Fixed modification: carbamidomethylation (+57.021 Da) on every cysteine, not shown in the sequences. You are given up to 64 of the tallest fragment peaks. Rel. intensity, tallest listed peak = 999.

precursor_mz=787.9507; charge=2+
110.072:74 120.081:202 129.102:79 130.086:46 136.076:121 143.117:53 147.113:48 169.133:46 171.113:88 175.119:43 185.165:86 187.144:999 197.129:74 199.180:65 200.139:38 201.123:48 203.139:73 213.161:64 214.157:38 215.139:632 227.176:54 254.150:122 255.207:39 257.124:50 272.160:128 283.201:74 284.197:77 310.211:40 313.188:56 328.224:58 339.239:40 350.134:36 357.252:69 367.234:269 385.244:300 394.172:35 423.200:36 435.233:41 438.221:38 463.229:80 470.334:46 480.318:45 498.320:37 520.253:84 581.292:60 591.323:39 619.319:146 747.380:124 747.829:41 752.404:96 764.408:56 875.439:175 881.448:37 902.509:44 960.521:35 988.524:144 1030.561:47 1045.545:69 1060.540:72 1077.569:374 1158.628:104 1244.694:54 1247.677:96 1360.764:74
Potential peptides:
1) TIIGLPVEHGVQQLA (99%)
Mods: none | Formula: C71H119N19O21 | Monoisotopic mass: 1573.8828 Da | Precursor error: +2.6 ppm | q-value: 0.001 | Protein's organism: Caenorhabditis elegans | Order taken from the database: T1-I2, P6-V7, H9-Q12, L14-A15
Marked peaks: 203.139 [y2]; 752.404 [y7]; 881.448 [y8]; 1077.569 [y10]; 1247.677 [y12]; 1360.764 [y13]; 215.139 [b2]; 328.224 [b3]; 385.244 [b4]; 1244.694 [b12]; 313.188 [y3-H2O]; 1060.540 [y10-NH3]; 197.129 [b2-H2O]; 310.211 [b3-H2O]; 367.234 [b4-H2O]; 480.318 [b5-H2O]; 187.144 [a2]; 357.252 [a4]; 143.117 [internal IG-CO]; 171.113 [internal IG]; 199.180 [internal II-CO]; 227.176 [internal II]; 257.124 [internal QQ]; 284.197 [internal IIG]; 423.200 [internal VEHG]; 463.229 [internal PVEH]; 520.253 [internal PVEHG]; 619.319 [internal PVEHGV]; 110.072 [immonium H]

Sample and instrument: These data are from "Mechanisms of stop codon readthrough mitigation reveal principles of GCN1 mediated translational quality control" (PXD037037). Organisms in this study: Caenorhabditis elegans and Homo sapiens. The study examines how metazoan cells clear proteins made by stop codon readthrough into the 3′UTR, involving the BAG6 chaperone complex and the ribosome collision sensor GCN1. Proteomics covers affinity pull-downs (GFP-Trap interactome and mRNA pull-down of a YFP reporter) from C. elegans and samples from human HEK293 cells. Proteins were subjected to digestion with trypsin. Acquired on Q Exactive HF with HCD.